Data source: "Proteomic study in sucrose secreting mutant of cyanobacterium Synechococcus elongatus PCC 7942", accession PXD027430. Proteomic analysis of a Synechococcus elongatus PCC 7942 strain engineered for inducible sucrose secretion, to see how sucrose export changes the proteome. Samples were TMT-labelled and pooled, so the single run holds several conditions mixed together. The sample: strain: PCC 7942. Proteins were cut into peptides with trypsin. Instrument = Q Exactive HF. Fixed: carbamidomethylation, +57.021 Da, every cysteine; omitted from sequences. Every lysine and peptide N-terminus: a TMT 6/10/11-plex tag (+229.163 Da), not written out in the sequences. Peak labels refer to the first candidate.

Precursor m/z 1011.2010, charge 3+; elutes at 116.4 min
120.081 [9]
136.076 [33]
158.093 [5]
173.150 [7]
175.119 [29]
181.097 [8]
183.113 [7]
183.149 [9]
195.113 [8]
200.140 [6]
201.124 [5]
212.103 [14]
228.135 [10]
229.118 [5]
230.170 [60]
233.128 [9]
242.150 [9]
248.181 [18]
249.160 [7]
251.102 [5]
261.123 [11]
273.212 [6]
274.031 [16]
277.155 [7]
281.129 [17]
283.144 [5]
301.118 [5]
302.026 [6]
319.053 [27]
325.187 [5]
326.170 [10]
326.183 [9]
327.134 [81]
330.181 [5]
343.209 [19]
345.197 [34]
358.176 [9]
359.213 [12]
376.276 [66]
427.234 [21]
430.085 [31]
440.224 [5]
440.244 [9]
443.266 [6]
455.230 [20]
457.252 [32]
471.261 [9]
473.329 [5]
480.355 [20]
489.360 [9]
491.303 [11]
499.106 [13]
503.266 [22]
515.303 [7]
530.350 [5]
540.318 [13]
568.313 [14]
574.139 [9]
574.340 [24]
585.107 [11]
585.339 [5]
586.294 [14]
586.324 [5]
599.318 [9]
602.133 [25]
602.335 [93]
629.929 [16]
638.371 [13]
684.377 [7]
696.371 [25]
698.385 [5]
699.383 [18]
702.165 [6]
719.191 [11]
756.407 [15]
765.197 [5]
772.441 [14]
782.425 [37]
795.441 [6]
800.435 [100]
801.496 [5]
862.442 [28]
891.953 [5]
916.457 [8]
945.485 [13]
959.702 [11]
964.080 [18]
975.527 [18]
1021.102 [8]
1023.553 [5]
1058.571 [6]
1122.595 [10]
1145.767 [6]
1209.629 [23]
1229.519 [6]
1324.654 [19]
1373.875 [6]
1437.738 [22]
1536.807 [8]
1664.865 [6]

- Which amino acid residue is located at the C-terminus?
  Arginine, i.e. R.

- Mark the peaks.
  800.435 b6, 602.335 b4, 230.170 intact tag, 782.425 b6-H2O, 136.076 Y immonium, 457.252 y4, 175.119 y1, 862.442 y7, 696.371 internal-PPPYIQ, 574.340 a4, 1209.629 y10, 503.266 b3, 1437.738 y12, 455.230 internal-PPPY, 343.209 y3, 1324.654 y11, 699.383 b5, 975.527 y8, 568.313 internal-PPPYI, 772.441 a6, 586.294 y5, 359.213 b1, 1122.595 y9, 358.176 internal-PPY, 120.081 F immonium, 326.183 y3-NH3, 599.318 internal-PPYIQ, 471.261 internal-PPYI, 1536.807 y13, 1664.865 y14, 440.224 y4-NH3, 158.093 y1-NH3, 698.385 internal-PPYIQV

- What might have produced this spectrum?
  * ESGVPTPPPYIQVLDSFIYLENPAR | confident